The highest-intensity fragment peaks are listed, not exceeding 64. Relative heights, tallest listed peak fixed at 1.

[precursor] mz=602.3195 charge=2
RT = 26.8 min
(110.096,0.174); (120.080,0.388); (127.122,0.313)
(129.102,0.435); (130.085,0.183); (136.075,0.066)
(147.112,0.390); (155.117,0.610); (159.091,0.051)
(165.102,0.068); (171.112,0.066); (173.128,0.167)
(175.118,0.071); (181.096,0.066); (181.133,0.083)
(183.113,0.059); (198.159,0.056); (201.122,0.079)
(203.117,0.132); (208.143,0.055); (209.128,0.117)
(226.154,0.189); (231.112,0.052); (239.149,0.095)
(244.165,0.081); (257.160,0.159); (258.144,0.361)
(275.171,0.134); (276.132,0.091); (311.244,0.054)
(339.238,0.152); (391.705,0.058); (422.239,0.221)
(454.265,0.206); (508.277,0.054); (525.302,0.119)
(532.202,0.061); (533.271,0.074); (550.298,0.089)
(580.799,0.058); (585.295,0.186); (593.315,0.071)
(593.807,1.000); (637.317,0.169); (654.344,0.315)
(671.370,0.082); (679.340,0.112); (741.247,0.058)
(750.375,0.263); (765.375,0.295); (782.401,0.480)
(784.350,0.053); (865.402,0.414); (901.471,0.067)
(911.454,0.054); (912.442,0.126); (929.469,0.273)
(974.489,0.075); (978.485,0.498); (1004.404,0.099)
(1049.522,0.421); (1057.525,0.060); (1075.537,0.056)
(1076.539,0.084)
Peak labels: 147.112 y1 +K, 275.171 y2 +Q, 422.239 y3 +F, 550.298 y4 +Q, 679.340 y5 +E, 750.375 y6 +A, 865.402 y7 +D, 978.485 y8 +I, 1049.522 y9 +A, 155.117 b1 +(+26)-K, 226.154 b2 +A, 339.238 b3 +I, 454.265 b4 +D, 525.302 b5 +A, 654.344 b6 +E, 782.401 b7 +Q, 391.705 b7++, 929.469 b8 +F, 1057.525 b9 +Q, 129.102 y1-H2O, 130.085 y1-NH3, 257.160 y2-H2O, 258.144 y2-NH3, 533.271 y4-NH3, 208.143 b2-H2O, 209.128 b2-NH3, 508.277 b5-NH3, 637.317 b6-NH3, 765.375 b7-NH3, 911.454 b8-H2O, 912.442 b8-NH3, 127.122 a1, 198.159 a2, 311.244 a3, 901.471 a8, 593.315 prec-H2O++, 593.807 prec-NH3++, 276.132 internal QF, 120.080 immonium F
Call: (+26)-KAIDAEQFQK
Probability correct: 90%
Close rivals: none
Monoisotopic mass: 1202.6295 Da; Protein's organism: Flavobacterium johnsoniae; Precursor neutral mass: 1202.624 Da; Order taken from the database: none

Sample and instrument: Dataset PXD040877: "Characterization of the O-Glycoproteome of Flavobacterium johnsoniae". Taxonomy: Flavobacterium johnsoniae UW101. The sample: strain: UW101; extract: SDS-PAGE gel bands, trypsin digest. Cleavage enzyme: trypsin. The instrument in this experiment was Orbitrap Fusion Lumos.